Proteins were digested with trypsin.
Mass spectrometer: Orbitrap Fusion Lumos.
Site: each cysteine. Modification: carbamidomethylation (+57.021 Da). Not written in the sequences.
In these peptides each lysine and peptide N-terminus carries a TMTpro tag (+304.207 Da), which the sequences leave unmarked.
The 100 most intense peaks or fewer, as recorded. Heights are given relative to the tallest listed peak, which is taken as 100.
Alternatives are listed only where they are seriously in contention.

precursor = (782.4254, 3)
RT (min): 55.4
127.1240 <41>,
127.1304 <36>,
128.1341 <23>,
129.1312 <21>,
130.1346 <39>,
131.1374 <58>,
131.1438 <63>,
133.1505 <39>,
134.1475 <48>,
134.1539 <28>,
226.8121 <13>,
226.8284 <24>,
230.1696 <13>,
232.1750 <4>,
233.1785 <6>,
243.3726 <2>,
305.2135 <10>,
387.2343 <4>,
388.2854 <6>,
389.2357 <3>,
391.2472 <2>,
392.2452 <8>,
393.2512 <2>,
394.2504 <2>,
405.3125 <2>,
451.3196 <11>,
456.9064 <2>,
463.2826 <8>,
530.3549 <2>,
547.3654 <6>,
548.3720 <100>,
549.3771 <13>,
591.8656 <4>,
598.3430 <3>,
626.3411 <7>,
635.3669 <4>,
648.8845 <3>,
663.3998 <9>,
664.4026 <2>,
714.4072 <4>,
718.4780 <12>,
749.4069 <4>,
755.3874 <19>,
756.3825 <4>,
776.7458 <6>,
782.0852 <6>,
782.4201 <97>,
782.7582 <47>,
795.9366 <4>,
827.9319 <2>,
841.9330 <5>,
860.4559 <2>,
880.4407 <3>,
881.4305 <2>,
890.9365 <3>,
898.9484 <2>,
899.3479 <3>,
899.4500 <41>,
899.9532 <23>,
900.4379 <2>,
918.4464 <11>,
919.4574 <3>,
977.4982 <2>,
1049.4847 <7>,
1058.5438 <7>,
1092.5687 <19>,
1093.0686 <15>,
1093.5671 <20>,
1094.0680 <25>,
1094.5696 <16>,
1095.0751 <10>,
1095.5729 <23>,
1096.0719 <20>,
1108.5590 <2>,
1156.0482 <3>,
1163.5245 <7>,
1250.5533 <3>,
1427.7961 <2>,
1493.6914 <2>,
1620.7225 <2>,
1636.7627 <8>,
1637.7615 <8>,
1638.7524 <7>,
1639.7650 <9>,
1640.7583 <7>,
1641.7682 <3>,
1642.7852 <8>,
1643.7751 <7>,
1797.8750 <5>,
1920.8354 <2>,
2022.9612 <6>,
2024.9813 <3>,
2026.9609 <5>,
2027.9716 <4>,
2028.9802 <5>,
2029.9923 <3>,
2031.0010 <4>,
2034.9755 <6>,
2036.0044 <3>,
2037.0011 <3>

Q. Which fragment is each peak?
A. [(451.3196, "y1"), (548.3720, "y2"), (663.3998, "y3"), (591.8656, "y5++"), (648.8845, "y6++"), (1427.7961, "y7"), (714.4072, "y7++"), (795.9366, "y8++"), (860.4559, "y9++"), (977.4982, "y11++"), (392.2452, "b1"), (463.2826, "b2"), (626.3411, "b3"), (755.3874, "b4"), (918.4464, "b5"), (1049.4847, "b6"), (1163.5245, "b7"), (1250.5533, "b8"), (841.9330, "b9++"), (1797.8750, "b10"), (899.4500, "b10++"), (530.3549, "y2-H2O"), (900.4379, "b5-H2O"), (890.9365, "b10-NH3++"), (598.3430, "a3"), (776.7458, "precursor-NH3+++"), (782.4201, "precursor+++"), (635.3669, "internal-SKD"), (749.4069, "internal-NSKD"), (305.2135, "cleaved tag"), (127.1240, "reporter ion"), (127.1304, "reporter ion"), (128.1341, "reporter ion"), (129.1312, "reporter ion"), (130.1346, "reporter ion"), (131.1374, "reporter ion"), (131.1438, "reporter ion"), (133.1505, "reporter ion"), (134.1475, "reporter ion"), (134.1539, "reporter ion"), (393.2512, "b1 isotope"), (549.3771, "y2 isotope"), (664.4026, "y3 isotope"), (782.7582, "precursor+++ isotope"), (899.9532, "b10++ isotope"), (919.4574, "b5 isotope")]

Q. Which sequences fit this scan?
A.
#1 SAYEYMNSKDPK	secure, 99%

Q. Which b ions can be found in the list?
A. b1, b2, b3, b4, b5, b6, b7, b8, b9 and b10.

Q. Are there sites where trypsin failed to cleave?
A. 1 missed, following K9.